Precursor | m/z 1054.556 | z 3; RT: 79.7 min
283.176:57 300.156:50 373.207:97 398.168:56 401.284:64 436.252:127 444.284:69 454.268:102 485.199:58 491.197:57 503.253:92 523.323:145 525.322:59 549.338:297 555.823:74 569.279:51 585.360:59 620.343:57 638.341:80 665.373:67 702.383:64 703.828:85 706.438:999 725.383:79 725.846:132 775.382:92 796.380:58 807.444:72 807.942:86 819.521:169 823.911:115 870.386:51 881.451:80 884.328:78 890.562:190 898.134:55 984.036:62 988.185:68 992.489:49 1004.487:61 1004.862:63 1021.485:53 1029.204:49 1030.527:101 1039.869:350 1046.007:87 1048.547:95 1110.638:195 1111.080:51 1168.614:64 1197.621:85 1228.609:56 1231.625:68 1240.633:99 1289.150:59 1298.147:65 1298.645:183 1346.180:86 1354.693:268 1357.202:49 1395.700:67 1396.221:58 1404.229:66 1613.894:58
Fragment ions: nothing assigned
Best hit: unknown
Observed mass: 3160.646 Da

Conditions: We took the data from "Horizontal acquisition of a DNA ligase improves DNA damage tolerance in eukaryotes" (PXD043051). The sample comes from Adineta vaga. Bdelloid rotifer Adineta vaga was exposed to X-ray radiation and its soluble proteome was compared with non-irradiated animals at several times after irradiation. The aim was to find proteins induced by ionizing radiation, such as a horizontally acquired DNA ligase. Experimental condition: material: whole animal soluble protein extract. Protease: trypsin. Which instrument? timsTOF Pro.